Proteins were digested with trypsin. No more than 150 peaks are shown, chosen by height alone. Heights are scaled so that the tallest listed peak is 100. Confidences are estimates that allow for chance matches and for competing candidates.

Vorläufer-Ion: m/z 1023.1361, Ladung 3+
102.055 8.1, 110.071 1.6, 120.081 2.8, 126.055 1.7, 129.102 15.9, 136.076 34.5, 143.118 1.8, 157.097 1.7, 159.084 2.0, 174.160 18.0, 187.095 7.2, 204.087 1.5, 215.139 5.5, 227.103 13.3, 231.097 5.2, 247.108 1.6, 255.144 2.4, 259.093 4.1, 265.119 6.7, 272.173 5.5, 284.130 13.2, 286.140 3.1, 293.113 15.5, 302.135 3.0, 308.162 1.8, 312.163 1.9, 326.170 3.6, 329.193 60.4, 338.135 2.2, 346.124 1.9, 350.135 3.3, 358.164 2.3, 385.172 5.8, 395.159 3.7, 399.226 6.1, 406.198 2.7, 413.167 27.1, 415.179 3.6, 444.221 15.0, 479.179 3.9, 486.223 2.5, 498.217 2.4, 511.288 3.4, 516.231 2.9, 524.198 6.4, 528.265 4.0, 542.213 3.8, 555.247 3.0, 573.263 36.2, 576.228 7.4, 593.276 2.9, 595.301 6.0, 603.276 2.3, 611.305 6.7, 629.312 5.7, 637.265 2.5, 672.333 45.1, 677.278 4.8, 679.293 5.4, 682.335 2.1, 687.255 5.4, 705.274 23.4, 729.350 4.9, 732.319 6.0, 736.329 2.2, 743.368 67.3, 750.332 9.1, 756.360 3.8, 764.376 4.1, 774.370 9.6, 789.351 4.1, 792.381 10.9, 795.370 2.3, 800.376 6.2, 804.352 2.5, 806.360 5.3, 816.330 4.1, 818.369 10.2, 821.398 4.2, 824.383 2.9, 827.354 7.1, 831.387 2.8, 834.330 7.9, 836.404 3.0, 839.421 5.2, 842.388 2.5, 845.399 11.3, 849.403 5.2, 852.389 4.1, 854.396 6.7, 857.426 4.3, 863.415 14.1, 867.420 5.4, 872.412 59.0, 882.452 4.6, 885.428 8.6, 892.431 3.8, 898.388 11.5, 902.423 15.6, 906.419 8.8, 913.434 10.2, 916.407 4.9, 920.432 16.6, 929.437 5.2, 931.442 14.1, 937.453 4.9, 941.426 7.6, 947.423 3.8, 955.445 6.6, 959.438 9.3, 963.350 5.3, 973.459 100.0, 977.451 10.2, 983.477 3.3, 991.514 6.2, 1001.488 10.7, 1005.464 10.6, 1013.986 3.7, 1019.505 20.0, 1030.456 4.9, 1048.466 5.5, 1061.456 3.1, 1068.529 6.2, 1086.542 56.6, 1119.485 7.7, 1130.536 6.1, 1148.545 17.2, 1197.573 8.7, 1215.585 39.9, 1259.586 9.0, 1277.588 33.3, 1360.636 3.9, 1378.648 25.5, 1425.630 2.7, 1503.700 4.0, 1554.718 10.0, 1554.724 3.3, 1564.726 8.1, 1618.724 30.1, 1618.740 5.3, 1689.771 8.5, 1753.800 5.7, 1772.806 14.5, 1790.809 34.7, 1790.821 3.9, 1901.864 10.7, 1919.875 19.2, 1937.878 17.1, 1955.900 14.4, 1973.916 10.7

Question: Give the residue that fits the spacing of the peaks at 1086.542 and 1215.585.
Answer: The gap comes to 129.043. The residue that fits is glutamate (E), residue mass 129.043.

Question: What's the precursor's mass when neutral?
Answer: Neutral mass: 3066.386 Da; formula: (m/z − 1.00728) × 3.

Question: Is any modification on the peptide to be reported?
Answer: Negative.

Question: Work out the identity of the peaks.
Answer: 272.173 y2 | 329.193 y3 | 444.221 y4 | 573.263 y5 | 672.333 y6 | 743.368 y7 | 872.412 y8 | 973.459 y9 | 1086.542 y10 | 1215.585 y11 | 1378.648 y12 | 1564.726 y14 | 1790.809 y16 | 399.226 b4 | 528.265 b5 | 629.312 b6 | 792.381 b7 | 863.415 b8 | 920.432 b9 | 1019.505 b10 | 1148.545 b11 | 1277.588 b12 | 1503.700 b14 | 255.144 y2-NH3 | 312.163 y3-NH3 | 555.247 y5-H2O | 854.396 y8-H2O | 955.445 y9-H2O | 1068.529 y10-H2O | 1197.573 y11-H2O | 1360.636 y12-H2O | 1772.806 y16-H2O | 611.305 b6-H2O | 774.370 b7-H2O | 845.399 b8-H2O | 902.423 b9-H2O | 1001.488 b10-H2O | 1130.536 b11-H2O | 1259.586 b12-H2O | 143.118 a2 | 991.514 a10 | 129.102 int(GV-CO) | 157.097 int(GV) | 215.139 int(LT) | 227.103 int(EP) | 231.097 int(ET) | 247.108 int(TY-H2O) | 259.093 int(EE) | 265.119 int(TY) | 286.140 int(GLD) | 293.113 int(EY) | 302.135 int(TEA) | 346.124 int(DET) | 350.135 int(GEY) | 406.198 int(YEL) | 413.167 int(EPEG) | 415.179 int(GLDE) | 479.179 int(EGEY) | 576.228 int(PEGEY) | 705.274 int(PEGEYE) | 102.055 immonium E | 136.076 immonium Y

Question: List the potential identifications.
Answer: LGLDETYAGVEEPEGEYELTEAVEDGPR
Probability: 99%

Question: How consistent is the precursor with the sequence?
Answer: Theoretical m/z 1023.1349; mass error +1.1 ppm.

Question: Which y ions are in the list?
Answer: y2, y3, y4, y5, y6, y7, y8, y9, y10, y11, y12, y14 and y16.

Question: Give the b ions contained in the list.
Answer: b4, b5, b6, b7, b8, b9, b10, b11, b12 and b14.